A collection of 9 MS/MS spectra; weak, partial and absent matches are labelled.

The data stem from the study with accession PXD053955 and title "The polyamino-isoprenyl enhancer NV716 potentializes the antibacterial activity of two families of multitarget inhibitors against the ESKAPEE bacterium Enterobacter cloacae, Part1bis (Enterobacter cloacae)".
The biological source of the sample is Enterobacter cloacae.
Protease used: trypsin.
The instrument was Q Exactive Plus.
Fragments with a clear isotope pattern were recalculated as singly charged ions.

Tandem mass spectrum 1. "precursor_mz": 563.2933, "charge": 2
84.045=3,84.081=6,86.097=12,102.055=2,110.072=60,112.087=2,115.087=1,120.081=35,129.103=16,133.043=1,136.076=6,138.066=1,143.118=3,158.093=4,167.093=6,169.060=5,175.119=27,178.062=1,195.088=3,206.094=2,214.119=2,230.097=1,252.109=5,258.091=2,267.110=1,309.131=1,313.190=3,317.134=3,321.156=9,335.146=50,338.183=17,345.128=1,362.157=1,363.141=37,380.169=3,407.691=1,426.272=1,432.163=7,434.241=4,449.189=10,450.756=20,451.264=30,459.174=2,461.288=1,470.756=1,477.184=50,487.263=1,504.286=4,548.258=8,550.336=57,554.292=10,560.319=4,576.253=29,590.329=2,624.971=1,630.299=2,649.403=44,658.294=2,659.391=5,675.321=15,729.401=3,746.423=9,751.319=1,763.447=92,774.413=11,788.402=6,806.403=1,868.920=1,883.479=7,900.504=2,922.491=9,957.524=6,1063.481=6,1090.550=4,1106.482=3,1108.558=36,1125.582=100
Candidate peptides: {"AN[Ammonia-loss]GHNVVIYR": 0.70}
Fragment ions: imm(L/I) = 86.097, imm(H) = 110.072, imm(R-NH3) = 112.087, imm(Y) = 136.076, y_1-NH3 = 158.093, internal GH-CO = 167.093, b_2 = 169.060, y_1 = 175.119, internal GH = 195.088, internal NV = 214.119, internal HN = 252.109, internal GHN = 309.131, internal NVV = 313.190, y_2-NH3 = 321.156, a_4 = 335.146, y_2 = 338.183, b_4-H2O = 345.128, b_4 = 363.141, internal NVVI = 426.272, y_3-NH3 = 434.241, a_5 = 449.189, y_7++ = 450.756, y_3 = 451.264, b_5-H2O = 459.174, y_8-NH3++ = 470.756, b_5 = 477.184, a_6 = 548.258, y_4 = 550.336, prec-H2O++ = 554.292, b_6 = 576.253, y_5 = 649.403, b_7-NH3 = 658.294, b_7 = 675.321, y_6-NH3 = 746.423, y_6 = 763.447, b_8 = 788.402, y_7-NH3 = 883.479, y_7 = 900.504, y_8 = 957.524, prec = 1125.582

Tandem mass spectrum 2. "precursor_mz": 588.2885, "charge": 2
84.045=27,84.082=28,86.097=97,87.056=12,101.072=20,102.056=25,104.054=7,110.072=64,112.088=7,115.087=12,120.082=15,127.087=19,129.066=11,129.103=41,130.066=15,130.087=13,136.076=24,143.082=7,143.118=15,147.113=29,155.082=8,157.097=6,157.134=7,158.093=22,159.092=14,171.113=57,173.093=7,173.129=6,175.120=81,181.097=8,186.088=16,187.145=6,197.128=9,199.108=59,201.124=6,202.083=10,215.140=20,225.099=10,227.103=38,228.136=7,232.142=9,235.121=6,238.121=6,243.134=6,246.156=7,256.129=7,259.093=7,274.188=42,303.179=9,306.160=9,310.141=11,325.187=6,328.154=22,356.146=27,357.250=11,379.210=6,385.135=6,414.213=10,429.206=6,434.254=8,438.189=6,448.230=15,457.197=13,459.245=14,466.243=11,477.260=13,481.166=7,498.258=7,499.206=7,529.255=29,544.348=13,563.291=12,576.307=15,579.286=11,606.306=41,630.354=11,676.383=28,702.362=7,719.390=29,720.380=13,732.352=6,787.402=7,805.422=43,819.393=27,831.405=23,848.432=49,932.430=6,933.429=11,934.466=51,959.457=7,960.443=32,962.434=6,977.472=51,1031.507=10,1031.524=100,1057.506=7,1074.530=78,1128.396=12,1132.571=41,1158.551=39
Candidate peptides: {"TPEEIEK[Carbamyl]MR": 0.90}
Mass error: -2.4 ppm; Taxon: Enterobacter cloacae
Fragment ions: imm(E-H2O) = 84.045, imm(L/I) = 86.097, imm(E) = 102.056, imm(M) = 104.054, imm(R-NH3) = 112.088, y_1-NH3 = 158.093, a_2 = 171.113, y_1 = 175.120, b_2-H2O = 181.097, b_2 = 199.108, y_2 = 306.160, b_3-H2O = 310.141, b_3 = 328.154, internal PEE = 356.146, b_4 = 457.197, y_3 = 477.260, y_8-NH3++ = 529.255, prec-H2O++ = 579.286, y_4 = 606.306, y_5-NH3 = 702.362, y_5 = 719.390, y_6-NH3 = 831.405, y_6 = 848.432, y_7-H2O = 959.457, y_7-NH3 = 960.443, y_7 = 977.472, y_8-NH3 = 1057.506, y_8 = 1074.530

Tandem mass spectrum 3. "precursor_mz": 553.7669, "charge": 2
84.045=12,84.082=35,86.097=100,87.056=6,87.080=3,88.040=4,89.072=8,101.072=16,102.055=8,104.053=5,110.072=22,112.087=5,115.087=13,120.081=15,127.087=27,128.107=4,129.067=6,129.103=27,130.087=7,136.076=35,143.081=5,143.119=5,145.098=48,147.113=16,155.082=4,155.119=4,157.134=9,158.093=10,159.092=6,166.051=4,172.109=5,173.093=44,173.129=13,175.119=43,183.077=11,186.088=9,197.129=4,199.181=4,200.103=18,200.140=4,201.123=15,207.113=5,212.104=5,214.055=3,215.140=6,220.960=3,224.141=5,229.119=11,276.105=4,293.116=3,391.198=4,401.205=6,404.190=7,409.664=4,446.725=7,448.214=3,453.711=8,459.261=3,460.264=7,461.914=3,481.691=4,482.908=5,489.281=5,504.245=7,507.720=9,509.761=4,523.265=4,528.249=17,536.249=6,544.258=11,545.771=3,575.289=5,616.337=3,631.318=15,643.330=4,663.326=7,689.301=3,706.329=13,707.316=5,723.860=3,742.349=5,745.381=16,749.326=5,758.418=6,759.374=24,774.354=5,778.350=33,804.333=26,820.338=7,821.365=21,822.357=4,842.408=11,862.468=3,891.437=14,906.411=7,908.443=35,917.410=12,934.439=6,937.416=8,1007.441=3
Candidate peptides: {"TAIDMDK[Carbamyl]NR": 0.90}
Mass error: +0.6 ppm; Taxon: Enterobacter cloacae
Fragment ions: imm(L/I) = 86.097, imm(N) = 87.056, imm(D) = 88.040, imm(M) = 104.053, imm(R-NH3) = 112.087, a_2 = 145.098, b_2-H2O = 155.082, y_1-NH3 = 158.093, b_2 = 173.093, y_1 = 175.119, b_4 = 401.205, y_3 = 460.264, y_4 = 575.289, y_5-NH3 = 689.301, y_5 = 706.329, y_6-NH3 = 804.333, y_6 = 821.365, y_7-NH3 = 917.410, y_7 = 934.439

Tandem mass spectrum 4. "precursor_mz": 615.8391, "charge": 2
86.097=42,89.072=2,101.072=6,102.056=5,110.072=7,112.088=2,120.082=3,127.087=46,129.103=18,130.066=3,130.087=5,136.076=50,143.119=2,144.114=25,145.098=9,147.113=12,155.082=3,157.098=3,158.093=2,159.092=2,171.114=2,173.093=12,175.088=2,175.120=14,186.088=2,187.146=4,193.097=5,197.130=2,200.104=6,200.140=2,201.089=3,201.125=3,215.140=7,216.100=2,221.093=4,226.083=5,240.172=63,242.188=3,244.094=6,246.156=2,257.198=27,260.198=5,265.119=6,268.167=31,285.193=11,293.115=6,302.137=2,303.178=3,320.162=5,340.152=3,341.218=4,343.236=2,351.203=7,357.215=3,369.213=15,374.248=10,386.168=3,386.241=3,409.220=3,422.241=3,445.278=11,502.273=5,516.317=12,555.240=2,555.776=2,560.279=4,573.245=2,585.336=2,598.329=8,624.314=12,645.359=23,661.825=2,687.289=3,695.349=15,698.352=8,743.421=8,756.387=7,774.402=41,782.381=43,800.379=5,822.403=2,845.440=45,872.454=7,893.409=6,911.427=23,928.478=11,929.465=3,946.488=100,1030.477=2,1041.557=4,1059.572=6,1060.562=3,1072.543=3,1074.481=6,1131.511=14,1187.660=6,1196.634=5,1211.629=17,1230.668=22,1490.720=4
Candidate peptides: {"K[Carbamyl]LTAEEAANIK": 0.90}
Mass error: +1.7 ppm; Taxon: Enterobacter cloacae
Fragment ions: imm(L/I) = 86.097, imm(E) = 102.056, y_1-H2O = 129.103, y_1-NH3 = 130.087, a_1 = 144.114, internal TA-CO = 145.098, y_1 = 147.113, internal TA-H2O = 155.082, internal AN-CO = 158.093, internal TA = 173.093, internal AN = 186.088, internal LT-CO = 187.146, internal LT-H2O = 197.130, internal AE = 201.089, internal LT = 215.140, y_2-H2O = 242.188, a_2 = 257.198, y_2 = 260.198, b_2-NH3 = 268.167, b_2 = 285.193, internal TAE = 302.137, y_3-NH3 = 357.215, b_3-NH3 = 369.213, internal EAAN = 386.168, b_3 = 386.241, y_4 = 445.278, y_5 = 516.317, y_6 = 645.359, y_7-H2O = 756.387, y_7 = 774.402, y_8 = 845.440, y_9-H2O = 928.478, y_9-NH3 = 929.465, y_9 = 946.488, y_10-H2O = 1041.557, y_10 = 1059.572, prec = 1230.668

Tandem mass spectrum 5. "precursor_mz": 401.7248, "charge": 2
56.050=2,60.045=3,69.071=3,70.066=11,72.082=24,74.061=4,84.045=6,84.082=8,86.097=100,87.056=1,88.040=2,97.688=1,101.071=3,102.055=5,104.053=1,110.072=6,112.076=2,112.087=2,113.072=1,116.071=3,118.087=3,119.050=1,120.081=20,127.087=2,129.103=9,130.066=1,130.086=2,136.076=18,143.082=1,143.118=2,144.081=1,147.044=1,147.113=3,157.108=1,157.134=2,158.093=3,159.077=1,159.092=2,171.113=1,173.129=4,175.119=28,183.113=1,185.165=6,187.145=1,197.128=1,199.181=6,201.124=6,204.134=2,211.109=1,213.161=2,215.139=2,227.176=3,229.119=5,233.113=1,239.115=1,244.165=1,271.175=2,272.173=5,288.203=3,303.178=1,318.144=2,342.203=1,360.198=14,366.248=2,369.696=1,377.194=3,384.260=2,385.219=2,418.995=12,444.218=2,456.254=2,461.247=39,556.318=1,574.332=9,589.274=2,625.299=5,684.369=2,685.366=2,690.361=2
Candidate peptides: {"[Formyl]-SLITGQR": 0.55, "S[Formyl]LITGQR": 0.35}
Too few site-determining ions to place the modification firmly.
Fragment ions (best match): imm(S) = 60.045, imm(T) = 74.061, imm(Q-NH3) = 84.045, imm(L/I) = 86.097, a_1 = 88.040, imm(Q) = 101.071, imm(R-NH3) = 112.087, y_1-H2O = 157.108, y_1-NH3 = 158.093, internal TG = 159.077, y_1 = 175.119, internal IT-CO = 187.145, internal IT-H2O = 197.128, internal LI-CO = 199.181, a_2 = 201.124, b_2-H2O = 211.109, internal IT = 215.139, internal LI = 227.176, b_2 = 229.119, y_2 = 303.178, b_3 = 342.203, y_3 = 360.198, y_4-NH3 = 444.218, y_4 = 461.247, y_5-H2O = 556.318, y_5 = 574.332

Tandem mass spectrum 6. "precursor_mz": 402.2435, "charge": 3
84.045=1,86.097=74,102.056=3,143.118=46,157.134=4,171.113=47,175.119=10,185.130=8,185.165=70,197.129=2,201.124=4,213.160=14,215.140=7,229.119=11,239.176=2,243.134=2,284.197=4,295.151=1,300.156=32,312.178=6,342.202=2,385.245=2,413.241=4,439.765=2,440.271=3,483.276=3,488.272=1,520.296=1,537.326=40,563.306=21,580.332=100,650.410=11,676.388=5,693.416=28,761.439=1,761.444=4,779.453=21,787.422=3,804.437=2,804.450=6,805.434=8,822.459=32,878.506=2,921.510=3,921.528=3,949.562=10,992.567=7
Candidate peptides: {"VIAVELPK[Carbamyl]HR": 0.90}
Mass error: -0.1 ppm
Fragment ions: imm(E-H2O) = 84.045, imm(L/I) = 86.097, imm(E) = 102.056, internal AV-CO = 143.118, internal IA-CO = 157.134, internal AV = 171.113, y_1 = 175.119, internal IA = 185.130, a_2 = 185.165, internal VE-CO = 201.124, b_2 = 213.160, internal EL-CO = 215.140, internal VE = 229.119, internal EL = 243.134, b_3 = 284.197, y_2-NH3 = 295.151, internal AVE = 300.156, y_2 = 312.178, internal VEL = 342.202, internal IAVE = 413.241, y_3 = 483.276, y_8-NH3++ = 488.272, y_4-NH3 = 563.306, y_4 = 580.332, y_5-NH3 = 676.388, y_5 = 693.416, y_6-H2O = 804.450, y_6-NH3 = 805.434, y_6 = 822.459, y_7 = 921.528, y_8 = 992.567

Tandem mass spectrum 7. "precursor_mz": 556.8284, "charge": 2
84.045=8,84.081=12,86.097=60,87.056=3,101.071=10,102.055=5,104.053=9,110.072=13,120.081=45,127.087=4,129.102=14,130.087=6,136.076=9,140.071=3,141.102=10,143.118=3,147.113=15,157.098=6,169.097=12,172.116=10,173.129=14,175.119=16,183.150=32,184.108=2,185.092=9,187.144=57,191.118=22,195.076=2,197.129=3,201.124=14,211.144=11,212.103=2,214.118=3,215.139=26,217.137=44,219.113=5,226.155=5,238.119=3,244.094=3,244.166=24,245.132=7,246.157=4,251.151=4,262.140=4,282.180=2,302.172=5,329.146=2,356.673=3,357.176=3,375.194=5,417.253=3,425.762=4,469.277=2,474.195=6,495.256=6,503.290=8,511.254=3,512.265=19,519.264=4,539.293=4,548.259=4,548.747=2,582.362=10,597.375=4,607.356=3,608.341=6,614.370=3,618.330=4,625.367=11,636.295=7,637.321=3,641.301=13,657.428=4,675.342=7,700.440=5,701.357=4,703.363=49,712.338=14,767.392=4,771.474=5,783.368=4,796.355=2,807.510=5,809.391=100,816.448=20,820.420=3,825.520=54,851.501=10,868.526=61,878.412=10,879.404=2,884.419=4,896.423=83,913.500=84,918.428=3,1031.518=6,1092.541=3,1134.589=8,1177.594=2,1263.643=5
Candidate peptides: {"MLPATK[Carbamyl]AIPK": 0.75}
Fragment ions: imm(K-NH3) = 84.081, imm(L/I) = 86.097, imm(M) = 104.053, y_1-H2O = 129.102, y_1-NH3 = 130.087, y_1 = 147.113, a_2 = 217.137, y_2-H2O = 226.155, y_2 = 244.166, b_2 = 245.132, internal LPA = 282.180, y_8-H2O++ = 425.762, y_5-NH3 = 582.362, internal PATK[Carbamyl]AI = 625.367, y_6 = 700.440, y_7 = 771.474, y_8-NH3 = 851.501, y_8 = 868.526

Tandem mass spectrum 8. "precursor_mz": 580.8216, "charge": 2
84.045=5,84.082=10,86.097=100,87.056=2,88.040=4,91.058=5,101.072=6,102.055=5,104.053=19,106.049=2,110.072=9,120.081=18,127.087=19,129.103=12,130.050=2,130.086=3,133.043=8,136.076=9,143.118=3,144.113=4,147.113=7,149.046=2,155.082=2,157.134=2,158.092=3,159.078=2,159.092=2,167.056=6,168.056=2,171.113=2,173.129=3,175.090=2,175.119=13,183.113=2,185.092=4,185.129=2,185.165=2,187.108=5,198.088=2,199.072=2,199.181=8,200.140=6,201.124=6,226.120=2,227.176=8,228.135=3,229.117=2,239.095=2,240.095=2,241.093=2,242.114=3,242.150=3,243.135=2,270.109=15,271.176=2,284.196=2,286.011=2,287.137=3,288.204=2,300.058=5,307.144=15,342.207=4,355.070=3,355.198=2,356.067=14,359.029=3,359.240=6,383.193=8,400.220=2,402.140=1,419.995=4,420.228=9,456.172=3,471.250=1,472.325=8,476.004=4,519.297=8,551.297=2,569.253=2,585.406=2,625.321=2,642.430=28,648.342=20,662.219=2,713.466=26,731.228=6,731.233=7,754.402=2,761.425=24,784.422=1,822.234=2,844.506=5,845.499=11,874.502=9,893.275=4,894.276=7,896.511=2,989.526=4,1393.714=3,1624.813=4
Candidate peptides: {"K[Carbamyl]DILEVIC[Carbamidomethyl]K": 0.85}
Mass error: +1.3 ppm; Taxon: Enterobacter cloacae
Fragment ions: imm(E-H2O) = 84.045, imm(K-NH3) = 84.082, imm(L/I) = 86.097, imm(D) = 88.040, imm(E) = 102.055, y_1-H2O = 129.103, y_1-NH3 = 130.086, imm(C(cam)) = 133.043, a_1 = 144.113, y_1 = 147.113, b_2-NH3 = 270.109, b_2 = 287.137, y_2 = 307.144, b_3-NH3 = 383.193, b_3 = 400.220, y_3 = 420.228, y_4 = 519.297, b_5-NH3 = 625.321, y_5 = 648.342, y_6 = 761.425, y_7 = 874.502, y_8 = 989.526

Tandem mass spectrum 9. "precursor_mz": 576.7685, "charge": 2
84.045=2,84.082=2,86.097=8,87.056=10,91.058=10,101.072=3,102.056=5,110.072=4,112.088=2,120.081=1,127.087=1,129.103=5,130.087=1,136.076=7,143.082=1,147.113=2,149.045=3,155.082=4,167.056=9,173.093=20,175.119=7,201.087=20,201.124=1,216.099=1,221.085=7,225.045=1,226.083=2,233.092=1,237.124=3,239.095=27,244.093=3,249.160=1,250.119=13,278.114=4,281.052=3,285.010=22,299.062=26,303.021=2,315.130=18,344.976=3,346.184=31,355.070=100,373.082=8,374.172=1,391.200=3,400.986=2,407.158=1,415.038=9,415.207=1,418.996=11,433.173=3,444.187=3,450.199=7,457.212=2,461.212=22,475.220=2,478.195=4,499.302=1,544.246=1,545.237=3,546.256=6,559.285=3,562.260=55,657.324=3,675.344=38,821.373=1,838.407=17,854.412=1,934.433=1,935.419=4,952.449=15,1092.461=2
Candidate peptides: {"AENYLTN[Deamidated]GNR": 0.98}
Mass error: +1.5 ppm
Fragment ions: imm(E-H2O) = 84.045, imm(L/I) = 86.097, imm(N) = 87.056, imm(E) = 102.056, imm(R-NH3) = 112.088, imm(Y) = 136.076, a_2 = 173.093, y_1 = 175.119, b_2 = 201.087, internal EN-CO = 216.099, internal EN-H2O = 226.083, internal EN = 244.093, internal NY-CO = 250.119, internal NY = 278.114, b_3 = 315.130, y_3 = 346.184, internal NYL = 391.200, internal ENY = 407.158, y_4-NH3 = 444.187, a_4 = 450.199, y_4 = 461.212, b_4 = 478.195, y_5-H2O = 544.246, y_5-NH3 = 545.237, y_5 = 562.260, y_6 = 675.344, y_7-NH3 = 821.373, y_7 = 838.407, y_8-H2O = 934.433, y_8-NH3 = 935.419, y_8 = 952.449